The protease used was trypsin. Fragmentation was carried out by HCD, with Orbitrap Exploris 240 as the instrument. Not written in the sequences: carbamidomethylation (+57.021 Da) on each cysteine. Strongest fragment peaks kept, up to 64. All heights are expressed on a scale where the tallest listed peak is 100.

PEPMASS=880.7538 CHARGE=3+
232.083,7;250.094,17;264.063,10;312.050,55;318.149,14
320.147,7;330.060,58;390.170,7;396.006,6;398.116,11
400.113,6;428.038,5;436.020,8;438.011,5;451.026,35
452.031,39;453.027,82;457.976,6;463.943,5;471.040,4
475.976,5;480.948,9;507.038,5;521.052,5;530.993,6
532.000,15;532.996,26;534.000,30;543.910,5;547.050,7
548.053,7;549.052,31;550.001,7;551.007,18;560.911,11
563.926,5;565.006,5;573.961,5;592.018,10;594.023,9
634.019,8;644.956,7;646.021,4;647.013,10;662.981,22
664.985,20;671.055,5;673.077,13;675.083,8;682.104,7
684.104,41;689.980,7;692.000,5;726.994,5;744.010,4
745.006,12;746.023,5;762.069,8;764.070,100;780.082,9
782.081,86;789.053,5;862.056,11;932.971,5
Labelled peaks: 390.170 b3
Proposed peptide: LM(+15.99)EIAQQQHAQQQAGSADAQASNAK
Assignment confidence: low, 60%
Competing matches: none